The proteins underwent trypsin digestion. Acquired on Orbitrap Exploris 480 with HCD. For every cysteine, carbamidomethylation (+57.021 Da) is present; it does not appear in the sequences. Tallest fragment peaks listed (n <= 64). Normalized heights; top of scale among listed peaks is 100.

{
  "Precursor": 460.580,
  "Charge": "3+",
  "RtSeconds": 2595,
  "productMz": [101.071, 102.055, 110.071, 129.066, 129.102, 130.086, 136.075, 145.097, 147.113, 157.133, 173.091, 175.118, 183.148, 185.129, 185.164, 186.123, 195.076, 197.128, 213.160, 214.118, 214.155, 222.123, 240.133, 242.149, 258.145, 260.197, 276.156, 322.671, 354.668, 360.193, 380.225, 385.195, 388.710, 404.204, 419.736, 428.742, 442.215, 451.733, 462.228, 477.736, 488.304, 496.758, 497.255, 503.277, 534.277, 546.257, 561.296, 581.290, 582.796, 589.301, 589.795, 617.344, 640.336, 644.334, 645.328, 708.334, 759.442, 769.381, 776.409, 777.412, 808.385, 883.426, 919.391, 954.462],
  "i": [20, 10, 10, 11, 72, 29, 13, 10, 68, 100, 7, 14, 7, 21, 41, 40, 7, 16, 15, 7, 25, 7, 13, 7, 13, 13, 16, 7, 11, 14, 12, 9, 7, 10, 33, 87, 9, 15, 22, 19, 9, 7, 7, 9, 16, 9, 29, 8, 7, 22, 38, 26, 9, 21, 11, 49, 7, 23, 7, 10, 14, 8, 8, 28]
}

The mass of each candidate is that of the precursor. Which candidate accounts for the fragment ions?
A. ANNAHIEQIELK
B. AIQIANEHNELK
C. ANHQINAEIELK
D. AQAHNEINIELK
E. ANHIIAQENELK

B

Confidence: 99%
Matched peaks:
* 101.071 = immonium Q
* 102.055 = immonium E
* 110.071 = immonium H
* 129.102 = y1-H2O
* 130.086 = y1-NH3
* 147.113 = y1
* 157.133 = a2
* 185.129 = b2
* 260.197 = y2
* 385.195 = y6²⁺
* 442.215 = y7²⁺
* 477.736 = y8²⁺
* 503.277 = y4
* 534.277 = y9²⁺
* 589.301 = y10-H2O²⁺
* 589.795 = y10-NH3²⁺
* 640.336 = y5
* 769.381 = y6
* 883.426 = y7
* 954.462 = y8